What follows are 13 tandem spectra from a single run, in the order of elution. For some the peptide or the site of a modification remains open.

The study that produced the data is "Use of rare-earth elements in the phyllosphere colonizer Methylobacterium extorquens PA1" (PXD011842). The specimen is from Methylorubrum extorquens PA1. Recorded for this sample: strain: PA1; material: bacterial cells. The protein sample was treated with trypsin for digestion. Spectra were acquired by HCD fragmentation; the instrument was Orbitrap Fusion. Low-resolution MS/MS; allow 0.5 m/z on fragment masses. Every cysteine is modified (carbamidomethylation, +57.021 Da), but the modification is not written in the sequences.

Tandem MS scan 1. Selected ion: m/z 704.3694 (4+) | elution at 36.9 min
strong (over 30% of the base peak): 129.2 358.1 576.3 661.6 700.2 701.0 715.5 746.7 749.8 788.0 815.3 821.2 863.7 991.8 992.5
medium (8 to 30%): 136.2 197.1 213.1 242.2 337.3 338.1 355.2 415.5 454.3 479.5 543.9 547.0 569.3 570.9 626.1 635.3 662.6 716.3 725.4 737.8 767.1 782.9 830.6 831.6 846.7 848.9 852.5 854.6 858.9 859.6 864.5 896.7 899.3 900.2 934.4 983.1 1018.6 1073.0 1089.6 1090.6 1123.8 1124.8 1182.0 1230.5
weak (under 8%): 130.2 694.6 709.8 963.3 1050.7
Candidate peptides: no confident match

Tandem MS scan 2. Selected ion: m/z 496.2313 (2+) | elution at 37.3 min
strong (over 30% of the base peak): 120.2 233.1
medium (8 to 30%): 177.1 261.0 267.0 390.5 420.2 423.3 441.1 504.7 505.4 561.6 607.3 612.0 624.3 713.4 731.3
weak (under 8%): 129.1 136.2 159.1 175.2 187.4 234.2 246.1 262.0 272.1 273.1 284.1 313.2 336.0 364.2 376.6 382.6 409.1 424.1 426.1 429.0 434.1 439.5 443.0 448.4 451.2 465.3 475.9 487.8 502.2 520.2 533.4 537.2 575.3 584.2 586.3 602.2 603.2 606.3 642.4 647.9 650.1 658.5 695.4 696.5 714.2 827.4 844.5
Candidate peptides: not identified

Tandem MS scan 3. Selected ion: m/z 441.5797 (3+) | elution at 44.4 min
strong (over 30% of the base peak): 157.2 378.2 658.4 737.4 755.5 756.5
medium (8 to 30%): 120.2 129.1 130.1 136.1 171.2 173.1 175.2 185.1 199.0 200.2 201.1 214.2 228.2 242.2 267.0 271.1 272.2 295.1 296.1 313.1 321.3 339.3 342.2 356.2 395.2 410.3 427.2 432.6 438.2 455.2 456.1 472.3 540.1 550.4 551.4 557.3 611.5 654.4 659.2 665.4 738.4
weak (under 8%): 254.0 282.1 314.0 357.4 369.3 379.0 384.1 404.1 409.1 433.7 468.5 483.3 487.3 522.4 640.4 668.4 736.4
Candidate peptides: no reliable match

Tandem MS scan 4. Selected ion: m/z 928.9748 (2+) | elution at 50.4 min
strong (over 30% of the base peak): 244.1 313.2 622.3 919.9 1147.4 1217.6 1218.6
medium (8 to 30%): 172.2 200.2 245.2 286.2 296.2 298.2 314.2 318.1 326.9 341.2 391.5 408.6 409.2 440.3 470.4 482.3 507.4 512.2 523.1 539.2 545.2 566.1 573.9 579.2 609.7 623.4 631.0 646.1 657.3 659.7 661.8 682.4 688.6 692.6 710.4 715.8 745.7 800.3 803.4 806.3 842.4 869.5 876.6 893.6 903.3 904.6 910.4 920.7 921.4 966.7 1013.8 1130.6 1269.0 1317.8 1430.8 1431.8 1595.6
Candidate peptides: unidentified

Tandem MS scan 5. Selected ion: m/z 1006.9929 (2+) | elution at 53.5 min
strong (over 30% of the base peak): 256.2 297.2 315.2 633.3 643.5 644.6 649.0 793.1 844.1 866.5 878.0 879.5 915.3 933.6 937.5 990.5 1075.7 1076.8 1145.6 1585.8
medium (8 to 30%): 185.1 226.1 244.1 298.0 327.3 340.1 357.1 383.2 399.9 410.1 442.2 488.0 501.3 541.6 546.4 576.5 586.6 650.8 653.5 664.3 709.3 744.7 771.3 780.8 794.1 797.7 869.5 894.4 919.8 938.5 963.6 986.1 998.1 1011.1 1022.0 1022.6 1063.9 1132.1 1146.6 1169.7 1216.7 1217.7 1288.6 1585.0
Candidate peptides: no peptide assigned

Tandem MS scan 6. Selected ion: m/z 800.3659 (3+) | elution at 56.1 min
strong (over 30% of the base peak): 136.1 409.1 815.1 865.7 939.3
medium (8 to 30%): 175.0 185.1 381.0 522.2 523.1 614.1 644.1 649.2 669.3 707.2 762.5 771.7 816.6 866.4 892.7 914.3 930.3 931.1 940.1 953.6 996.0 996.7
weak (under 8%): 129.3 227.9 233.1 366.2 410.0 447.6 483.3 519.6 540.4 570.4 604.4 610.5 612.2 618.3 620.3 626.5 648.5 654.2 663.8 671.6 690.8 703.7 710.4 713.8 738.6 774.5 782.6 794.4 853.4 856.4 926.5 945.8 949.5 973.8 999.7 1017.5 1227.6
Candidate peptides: unknown

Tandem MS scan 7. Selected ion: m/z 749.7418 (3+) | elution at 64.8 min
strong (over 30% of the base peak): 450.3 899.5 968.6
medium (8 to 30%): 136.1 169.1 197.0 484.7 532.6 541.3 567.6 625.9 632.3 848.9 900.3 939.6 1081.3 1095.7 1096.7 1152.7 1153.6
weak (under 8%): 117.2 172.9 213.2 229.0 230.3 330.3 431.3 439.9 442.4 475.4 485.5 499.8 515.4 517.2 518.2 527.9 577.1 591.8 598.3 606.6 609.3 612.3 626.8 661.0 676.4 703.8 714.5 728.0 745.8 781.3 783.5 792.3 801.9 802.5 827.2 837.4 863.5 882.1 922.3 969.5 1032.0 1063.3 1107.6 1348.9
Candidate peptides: no reliable match

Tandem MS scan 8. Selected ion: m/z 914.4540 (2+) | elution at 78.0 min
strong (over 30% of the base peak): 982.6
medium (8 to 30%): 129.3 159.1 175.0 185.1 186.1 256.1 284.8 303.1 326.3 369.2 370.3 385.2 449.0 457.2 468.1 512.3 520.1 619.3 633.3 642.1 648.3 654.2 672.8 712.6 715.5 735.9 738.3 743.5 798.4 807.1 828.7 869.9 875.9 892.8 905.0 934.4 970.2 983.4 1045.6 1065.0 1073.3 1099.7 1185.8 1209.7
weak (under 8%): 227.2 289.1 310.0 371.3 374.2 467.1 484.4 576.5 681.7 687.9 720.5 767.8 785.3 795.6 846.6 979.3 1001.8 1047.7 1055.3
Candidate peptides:
1) WFDAVNLPPEQIDQR | 35%
2) something else | 65%
Interpreted peaks: 175.0 [y(1)], 303.1 [y(2)], 982.6 [y(8)], 1209.7 [y(10)], 449.0 [b(3)], 520.1 [b(4)], 619.3 [b(5)], 846.6 [b(7)]

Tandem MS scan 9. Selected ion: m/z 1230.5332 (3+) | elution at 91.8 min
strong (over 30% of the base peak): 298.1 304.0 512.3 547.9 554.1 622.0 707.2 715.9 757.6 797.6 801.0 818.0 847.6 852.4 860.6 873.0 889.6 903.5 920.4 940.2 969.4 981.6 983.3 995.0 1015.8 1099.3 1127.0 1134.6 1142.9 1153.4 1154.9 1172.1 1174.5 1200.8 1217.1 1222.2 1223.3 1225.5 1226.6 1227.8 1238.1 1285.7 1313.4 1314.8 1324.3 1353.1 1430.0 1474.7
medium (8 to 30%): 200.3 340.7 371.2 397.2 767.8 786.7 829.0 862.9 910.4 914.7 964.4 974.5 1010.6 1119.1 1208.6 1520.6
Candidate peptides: unidentified

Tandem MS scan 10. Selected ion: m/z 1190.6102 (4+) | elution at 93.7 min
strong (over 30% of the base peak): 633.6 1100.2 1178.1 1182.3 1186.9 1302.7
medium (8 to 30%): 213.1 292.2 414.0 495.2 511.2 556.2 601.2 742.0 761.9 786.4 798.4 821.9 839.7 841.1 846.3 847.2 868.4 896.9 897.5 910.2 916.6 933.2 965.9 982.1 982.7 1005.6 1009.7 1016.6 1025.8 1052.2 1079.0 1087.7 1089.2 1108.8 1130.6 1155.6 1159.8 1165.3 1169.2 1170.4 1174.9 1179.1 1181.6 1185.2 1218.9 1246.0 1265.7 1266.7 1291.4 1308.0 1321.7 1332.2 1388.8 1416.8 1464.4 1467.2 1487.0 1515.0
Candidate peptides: no peptide assigned

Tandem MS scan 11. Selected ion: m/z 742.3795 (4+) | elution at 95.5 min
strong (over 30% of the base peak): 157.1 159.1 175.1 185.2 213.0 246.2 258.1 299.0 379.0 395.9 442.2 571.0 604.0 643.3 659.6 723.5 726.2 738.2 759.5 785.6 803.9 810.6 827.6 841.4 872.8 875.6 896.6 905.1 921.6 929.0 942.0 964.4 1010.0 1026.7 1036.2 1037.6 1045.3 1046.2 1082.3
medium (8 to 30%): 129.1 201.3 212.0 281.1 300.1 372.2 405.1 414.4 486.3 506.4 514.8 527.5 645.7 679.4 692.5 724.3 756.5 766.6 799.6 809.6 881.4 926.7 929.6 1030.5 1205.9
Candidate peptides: no reliable match

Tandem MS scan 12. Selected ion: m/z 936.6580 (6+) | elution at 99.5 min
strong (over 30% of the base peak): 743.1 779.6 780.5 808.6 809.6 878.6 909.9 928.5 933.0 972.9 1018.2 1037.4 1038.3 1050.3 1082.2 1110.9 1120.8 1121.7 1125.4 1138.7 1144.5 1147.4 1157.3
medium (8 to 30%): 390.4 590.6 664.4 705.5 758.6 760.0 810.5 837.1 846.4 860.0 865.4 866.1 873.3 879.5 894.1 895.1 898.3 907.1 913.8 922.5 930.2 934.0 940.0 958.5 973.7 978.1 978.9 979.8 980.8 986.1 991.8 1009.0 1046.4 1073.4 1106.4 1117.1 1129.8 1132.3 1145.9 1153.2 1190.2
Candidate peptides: unidentified

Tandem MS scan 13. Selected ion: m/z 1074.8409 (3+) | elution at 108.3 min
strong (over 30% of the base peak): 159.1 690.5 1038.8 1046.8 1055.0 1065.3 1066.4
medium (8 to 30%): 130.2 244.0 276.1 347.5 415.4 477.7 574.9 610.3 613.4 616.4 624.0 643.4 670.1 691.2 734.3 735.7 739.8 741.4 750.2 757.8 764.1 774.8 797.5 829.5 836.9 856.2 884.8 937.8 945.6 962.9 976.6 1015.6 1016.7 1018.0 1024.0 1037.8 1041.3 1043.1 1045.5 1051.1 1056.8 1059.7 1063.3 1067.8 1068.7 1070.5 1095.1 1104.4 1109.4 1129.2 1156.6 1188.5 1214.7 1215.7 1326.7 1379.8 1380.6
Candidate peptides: unassigned